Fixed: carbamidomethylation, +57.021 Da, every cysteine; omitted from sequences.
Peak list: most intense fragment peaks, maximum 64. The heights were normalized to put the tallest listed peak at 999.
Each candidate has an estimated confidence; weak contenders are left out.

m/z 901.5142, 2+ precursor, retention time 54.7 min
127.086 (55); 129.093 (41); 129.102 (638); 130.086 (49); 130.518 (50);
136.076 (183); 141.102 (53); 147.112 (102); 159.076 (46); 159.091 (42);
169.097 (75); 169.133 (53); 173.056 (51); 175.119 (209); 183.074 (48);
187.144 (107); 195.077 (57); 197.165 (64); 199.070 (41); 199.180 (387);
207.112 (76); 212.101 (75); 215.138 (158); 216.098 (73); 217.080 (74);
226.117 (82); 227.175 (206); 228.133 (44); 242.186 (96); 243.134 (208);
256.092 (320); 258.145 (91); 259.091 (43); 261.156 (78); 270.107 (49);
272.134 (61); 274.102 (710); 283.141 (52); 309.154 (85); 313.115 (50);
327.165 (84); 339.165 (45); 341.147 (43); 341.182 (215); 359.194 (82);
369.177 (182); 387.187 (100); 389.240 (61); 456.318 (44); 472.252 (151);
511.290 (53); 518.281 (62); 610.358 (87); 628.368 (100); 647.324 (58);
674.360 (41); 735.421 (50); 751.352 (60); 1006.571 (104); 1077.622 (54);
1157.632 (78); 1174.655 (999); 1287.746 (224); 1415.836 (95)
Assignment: GDTIKLPAGTIAYLVNR
Assignment confidence: 0.99
Other possibilities: none found
Formula: C81H136N22O24
Precursor mass error: +2.3 ppm
Share of listed intensity explained: 57%
Bond coverage: 9 of 16
Order not fixed by the main ion series: G1-D2, G9-I11, A12-N16
Annotated peaks: 1174.655 y11 | 274.102 b3 | 256.092 b3-H2O | 1287.746 y12 | 175.119 y1 | 136.076 immonium Y | 369.177 b4-H2O | 215.138 internal-TI | 187.144 internal-TI-CO | 1006.571 y9 | 628.368 b6 | 387.187 b4 | 242.186 internal-IK | 1415.836 y13 | 610.358 b6-H2O | 327.165 internal-PAGT | 226.117 internal-PAG | 359.194 a4 | 1157.632 y11-NH3 | 169.097 internal-PA | 217.080 internal-DT | 272.134 y2-NH3 | 1077.622 y10 | 141.102 internal-PA-CO | 511.290 internal-PAGTIA | 173.056 b2 | 735.421 y6 | 159.076 internal-GT | 456.318 internal-TIKL | 199.070 internal-DT-H2O

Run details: Digestion was done with trypsin. MS2 fragmentation method: HCD.